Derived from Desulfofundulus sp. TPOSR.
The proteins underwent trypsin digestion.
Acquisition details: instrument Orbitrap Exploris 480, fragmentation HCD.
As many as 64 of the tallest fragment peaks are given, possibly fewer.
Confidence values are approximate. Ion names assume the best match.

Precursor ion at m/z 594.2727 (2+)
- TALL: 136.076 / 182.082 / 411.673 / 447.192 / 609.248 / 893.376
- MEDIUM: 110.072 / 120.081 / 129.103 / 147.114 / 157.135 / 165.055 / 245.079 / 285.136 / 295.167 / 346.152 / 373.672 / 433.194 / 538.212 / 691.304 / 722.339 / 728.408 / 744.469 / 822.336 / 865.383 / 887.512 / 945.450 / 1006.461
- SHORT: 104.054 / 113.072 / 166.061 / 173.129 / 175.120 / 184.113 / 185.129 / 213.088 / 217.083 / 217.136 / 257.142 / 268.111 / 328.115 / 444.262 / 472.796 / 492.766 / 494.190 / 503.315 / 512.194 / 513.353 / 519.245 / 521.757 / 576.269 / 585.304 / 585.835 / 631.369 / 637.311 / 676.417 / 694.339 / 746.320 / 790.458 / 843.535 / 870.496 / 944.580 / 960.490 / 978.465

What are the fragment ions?
182.08 y1 +Y, 295.17 y2 +I, 285.14 b2 +FH, 519.25 b4 +PH, 576.27 b5 +G, 691.30 b6 +D, 346.15 b6^2, 822.34 b7 +M, 411.67 b7^2, 893.38 b8 +A, 447.19 b8^2, 1006.46 b9 +I, 257.14 a2, 865.38 a8, 978.47 a9, 157.14 int. AI-28, 185.13 int. AI, 538.21 int. PHGDM, 609.25 int. PHGDMA, 104.05 immonium M, 110.07 immonium H, 120.08 immonium F, 136.08 immonium Y

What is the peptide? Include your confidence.
FHPHGDMAIY (prob. 99%)

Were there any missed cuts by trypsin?
None.